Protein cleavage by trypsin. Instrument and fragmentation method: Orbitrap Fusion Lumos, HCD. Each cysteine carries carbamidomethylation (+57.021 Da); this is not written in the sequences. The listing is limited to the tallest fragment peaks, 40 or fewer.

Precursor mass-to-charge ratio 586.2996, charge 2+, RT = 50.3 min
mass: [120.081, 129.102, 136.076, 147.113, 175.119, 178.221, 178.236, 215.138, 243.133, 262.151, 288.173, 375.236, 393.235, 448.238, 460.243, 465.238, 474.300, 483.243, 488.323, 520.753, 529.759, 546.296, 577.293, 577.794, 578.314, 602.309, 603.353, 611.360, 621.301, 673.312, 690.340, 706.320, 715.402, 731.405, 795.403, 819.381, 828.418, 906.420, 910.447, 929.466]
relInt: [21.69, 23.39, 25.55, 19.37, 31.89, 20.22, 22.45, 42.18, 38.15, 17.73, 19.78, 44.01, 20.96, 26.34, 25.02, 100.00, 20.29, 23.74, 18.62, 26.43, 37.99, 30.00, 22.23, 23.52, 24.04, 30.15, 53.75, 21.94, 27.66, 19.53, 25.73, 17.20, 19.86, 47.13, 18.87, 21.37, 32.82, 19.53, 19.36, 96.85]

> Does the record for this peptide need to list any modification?
No reportable modification.

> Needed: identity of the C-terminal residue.
R = arginine.

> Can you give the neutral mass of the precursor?
1170.585 Da, the result of (m/z minus 1.00728) times 2.

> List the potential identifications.
1) LETGCHVLSR (99%)

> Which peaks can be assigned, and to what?
y1+: 175.119
y2+: 262.151
y3+: 375.236
y4+: 474.300
y5+: 611.360
y7+: 828.418
y8+: 929.466
y8++: 465.238
y9++: 529.759
b2+: 243.133
b8+: 910.447
y9-H2O++: 520.753
a2+: 215.138
prec-H2O++: 577.293
prec-NH3++: 577.794

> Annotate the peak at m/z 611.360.
Assignment for m/z 611.360: y5+, i.e. the last 5 residues (HVLSR), charge 1+.

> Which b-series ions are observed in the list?
b2 and b8.